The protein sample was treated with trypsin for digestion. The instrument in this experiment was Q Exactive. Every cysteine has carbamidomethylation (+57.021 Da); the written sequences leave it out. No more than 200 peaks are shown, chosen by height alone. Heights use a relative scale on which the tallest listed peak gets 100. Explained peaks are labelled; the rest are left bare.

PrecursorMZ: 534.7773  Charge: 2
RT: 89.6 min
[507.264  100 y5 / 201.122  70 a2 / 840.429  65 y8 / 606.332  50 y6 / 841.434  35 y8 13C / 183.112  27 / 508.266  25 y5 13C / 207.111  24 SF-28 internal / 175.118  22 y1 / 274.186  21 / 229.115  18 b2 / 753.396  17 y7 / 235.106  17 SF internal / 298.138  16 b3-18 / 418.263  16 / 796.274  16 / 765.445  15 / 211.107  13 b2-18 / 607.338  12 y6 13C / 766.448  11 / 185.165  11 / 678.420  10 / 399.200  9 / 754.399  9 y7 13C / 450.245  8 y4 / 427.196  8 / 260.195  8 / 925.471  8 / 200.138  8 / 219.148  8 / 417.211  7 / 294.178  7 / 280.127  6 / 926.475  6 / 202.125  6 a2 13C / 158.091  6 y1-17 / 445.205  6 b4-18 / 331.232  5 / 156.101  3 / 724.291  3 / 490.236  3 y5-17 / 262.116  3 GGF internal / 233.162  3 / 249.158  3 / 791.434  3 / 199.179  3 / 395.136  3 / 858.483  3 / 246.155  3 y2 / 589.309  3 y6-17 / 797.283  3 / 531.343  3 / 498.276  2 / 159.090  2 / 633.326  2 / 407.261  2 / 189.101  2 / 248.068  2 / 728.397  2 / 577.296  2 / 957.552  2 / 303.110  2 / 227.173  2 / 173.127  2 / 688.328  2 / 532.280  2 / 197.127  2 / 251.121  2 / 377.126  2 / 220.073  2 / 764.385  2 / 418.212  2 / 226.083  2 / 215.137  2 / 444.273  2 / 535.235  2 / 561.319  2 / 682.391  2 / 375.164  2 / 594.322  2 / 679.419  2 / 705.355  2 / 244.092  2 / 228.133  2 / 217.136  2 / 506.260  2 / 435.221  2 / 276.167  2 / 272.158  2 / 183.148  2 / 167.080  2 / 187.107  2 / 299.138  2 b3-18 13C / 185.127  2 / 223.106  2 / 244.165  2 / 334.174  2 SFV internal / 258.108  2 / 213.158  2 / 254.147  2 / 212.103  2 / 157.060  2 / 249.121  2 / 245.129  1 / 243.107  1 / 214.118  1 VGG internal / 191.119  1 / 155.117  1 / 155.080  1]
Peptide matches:
1. DISFVGGFAR	very high
Modifications: none
Theoretical neutral mass: 1067.5400 Da
Error: +0.0 ppm
Intensity explained: 61%